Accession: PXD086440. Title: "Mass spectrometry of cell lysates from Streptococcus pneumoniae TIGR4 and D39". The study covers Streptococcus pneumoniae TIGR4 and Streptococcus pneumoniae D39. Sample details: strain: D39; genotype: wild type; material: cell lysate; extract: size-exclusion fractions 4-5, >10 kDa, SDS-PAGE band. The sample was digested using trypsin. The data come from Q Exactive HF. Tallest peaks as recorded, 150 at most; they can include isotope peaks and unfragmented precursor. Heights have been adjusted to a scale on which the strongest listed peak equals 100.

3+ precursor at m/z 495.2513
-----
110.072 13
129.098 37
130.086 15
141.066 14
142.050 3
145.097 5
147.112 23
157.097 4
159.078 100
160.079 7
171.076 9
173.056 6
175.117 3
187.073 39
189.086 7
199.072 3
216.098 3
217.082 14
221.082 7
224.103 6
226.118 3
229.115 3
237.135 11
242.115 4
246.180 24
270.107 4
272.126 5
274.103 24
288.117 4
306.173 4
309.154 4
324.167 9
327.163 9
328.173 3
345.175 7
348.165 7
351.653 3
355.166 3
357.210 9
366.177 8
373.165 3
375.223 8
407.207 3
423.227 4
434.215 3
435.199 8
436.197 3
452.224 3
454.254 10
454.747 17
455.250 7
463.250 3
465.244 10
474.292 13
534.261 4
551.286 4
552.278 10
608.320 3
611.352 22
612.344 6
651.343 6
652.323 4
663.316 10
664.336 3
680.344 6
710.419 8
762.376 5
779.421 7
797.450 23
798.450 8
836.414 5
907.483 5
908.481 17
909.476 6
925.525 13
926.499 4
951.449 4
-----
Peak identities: 147.112 y1 +K; 246.180 y2 +V; 375.223 y3 +E; 474.292 y4 +V; 611.352 y5 +H; 306.173 y5²⁺; 710.419 y6 +V; 797.450 y7 +S; 925.525 y8 +Q; 463.250 y8²⁺; 187.073 b2 +DA; 288.117 b3 +T; 130.086 y1-NH3; 357.210 y3-H2O; 907.483 y8-H2O; 908.481 y8-NH3; 454.254 y8-H2O²⁺; 454.747 y8-NH3²⁺; 270.107 b3-H2O; 159.078 a2; 157.097 int(GV); 173.056 int(DG); 189.086 int(TD-CO); 199.072 int(TD-H2O); 216.098 int(QS); 217.082 int(TD); 237.135 int(VH); 272.126 int(DGV); 274.103 int(TDG); 324.167 int(SVH); 348.165 int(HVE-H2O); 366.177 int(HVE); 452.224 int(QSVH); 465.244 int(VHVE); 110.072 Imm-H; 160.079 a2+i; 455.250 y8-NH3²⁺+i; 798.450 y7+i; 909.476 y8-NH3+i
Possible identities:
* DATDGVQSVHVEVK (0.99)
Mods: none | Chemical formula: C62H102N18O24 | Theoretical neutral mass: 1482.7314 Da | Precursor error: +0.4 ppm | Intensity explained: 69% | Bonds covered: 10 of 13 | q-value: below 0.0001 | Protein: Aminopeptidase (pepN, A0A0H2ZN13) | Protein positions: 351-364 | Observed mass: 1482.732 Da | Stretches of unproven order: D1-A2, D4-V6